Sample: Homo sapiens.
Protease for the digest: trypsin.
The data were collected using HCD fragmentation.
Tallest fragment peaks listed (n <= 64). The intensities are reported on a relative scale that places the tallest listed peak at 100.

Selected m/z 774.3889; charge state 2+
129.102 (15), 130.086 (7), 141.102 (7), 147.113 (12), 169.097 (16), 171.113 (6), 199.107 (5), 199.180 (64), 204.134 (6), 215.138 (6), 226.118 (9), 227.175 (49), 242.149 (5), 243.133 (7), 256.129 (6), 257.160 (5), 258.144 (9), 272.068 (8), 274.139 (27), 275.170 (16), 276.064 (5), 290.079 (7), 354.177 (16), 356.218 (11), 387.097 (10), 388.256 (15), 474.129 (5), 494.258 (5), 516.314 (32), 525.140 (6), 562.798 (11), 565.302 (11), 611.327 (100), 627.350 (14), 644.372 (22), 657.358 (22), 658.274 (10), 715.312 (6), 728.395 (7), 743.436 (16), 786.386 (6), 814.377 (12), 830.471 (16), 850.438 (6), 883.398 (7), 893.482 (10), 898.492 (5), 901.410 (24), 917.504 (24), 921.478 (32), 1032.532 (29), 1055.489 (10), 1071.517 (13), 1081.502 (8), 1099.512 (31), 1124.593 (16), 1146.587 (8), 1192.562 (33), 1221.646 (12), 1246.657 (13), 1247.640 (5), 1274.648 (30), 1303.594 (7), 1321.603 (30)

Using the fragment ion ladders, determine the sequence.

A precursor at m/z 774.3889 with charge 2+ means a neutral mass of 1546.763 Da.

y series, C-terminal end first, starting from the mass of water plus a proton (19.018):
y1 147.113: +128.095 = K
y2 275.170: +128.057 = Q
y3 388.256: +113.086 = L/I
y ion 516.314: +128.058 = a gap that could be Q, or A + G
y ion 644.372: +128.058 = Q
y ion 743.436: +99.064 = V
y ion 830.471: +87.035 = S
y ion 917.504: +87.033 = S
y ion 1032.532: +115.028 = D
y ion 1192.562: +160.030 = C(+57.02)
y ion 1321.603: +129.041 = E
What is left from the last y ion to MH+: 226.17 = a mass that would fit L/I + L/I

b-ion ladder, read starting at the N-terminus, from a single proton (1.007):
b2 227.175: +226.168 = a mass that would fit L/I + L/I
b3 356.218: +129.043 = E

These singly charged ions give only part of the sequence: {226.168}EC[Carbamidomethyl]DSSVQ{128.058}LQK. Read L as L or I.

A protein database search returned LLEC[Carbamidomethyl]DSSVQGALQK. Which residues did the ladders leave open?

The gap of 226.168 is LL, calculated 226.168.
The gap of 128.058 is GA, calculated 128.059.
Its calculated mass is 1546.766 Da, and the precursor gives 1546.763.

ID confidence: 0.99
Peak annotations: 129.102 [y1-H2O], 130.086 [y1-NH3], 147.113 [y1], 199.180 [a2], 215.138 [int. LE-CO], 227.175 [b2], 242.149 [int. LQ], 243.133 [int. LE], 256.129 [int. SSV-H2O], 257.160 [y2-H2O], 258.144 [y2-NH3], 272.068 [int. EC[Carbamidomethyl]-H2O], 274.139 [int. SSV], 275.170 [y2], 276.064 [int. C[Carbamidomethyl]D], 290.079 [int. EC[Carbamidomethyl]], 356.218 [b3], 388.256 [y3], 516.314 [y5], 627.350 [y6-NH3], 644.372 [y6], 743.436 [y7], 830.471 [y8], 917.504 [y9], 1032.532 [y10], 1192.562 [y11], 1303.594 [y12-H2O], 1321.603 [y12]